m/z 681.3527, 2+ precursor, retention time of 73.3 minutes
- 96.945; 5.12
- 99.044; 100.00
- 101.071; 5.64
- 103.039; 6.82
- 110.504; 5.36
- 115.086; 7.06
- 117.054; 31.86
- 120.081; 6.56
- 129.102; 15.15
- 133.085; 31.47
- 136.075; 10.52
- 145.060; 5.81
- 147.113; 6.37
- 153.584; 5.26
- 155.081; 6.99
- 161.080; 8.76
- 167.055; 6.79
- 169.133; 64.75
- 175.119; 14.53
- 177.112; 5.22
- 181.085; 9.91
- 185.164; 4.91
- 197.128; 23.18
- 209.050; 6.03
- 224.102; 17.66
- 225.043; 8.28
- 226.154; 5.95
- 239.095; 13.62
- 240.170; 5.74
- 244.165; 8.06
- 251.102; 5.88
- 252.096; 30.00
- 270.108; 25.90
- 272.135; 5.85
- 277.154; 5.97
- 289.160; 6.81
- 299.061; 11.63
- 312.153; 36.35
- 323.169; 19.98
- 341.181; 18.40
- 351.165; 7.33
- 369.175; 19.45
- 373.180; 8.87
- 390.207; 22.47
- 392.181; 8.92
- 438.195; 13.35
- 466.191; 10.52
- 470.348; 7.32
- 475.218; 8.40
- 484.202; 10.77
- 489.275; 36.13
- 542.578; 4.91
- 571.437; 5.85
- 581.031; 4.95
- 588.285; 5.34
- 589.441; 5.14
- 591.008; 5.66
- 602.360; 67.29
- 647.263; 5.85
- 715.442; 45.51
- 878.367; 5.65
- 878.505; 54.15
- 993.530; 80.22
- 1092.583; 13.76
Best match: N[Deamidated]GPVDYIIVTNR 99%
Calculated mass: 1360.6987 Da
Precursor error: -5.7 ppm
Bond coverage: 9 of 11
Source protein: Metallo-beta-lactamase domain-containing protein (NITMOv2_1319, A0A0K2GAX6)
Protein's organism: Nitrospira moscoviensis
Observed mass: 1360.691 Da
Stretches of unproven order: N1-P3
Interpreted peaks: 175.119 = y1, 289.160 = y2, 390.207 = y3, 489.275 = y4, 602.360 = y5, 715.442 = y6, 878.505 = y7, 993.530 = y8, 270.108 = b3, 369.175 = b4, 484.202 = b5, 647.263 = b6, 272.135 = y2-17, 373.180 = y3-17, 252.096 = b3-18, 351.165 = b4-18, 466.191 = b5-18, 145.060 = a2, 341.181 = a4, 155.081 = internal GP, 169.133 = internal PV-28, 197.128 = internal PV, 277.154 = internal YI, 312.153 = internal PVD, 392.181 = internal DYI, 475.218 = internal PVDY, 136.075 = imm. Y

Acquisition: The biological material was derived from Nitrospira moscoviensis. The sample: run type: fraction series; strain: M-1; genome: NZ_CP011801.1; material: cells; medium: NOB mineral salts medium with nitrite; setting: membrane bioreactor, steady state; extract: soluble protein fraction, high pH reversed-phase fractionated; fraction: high pH fraction 3. The protease used was trypsin. The data come from Q Exactive.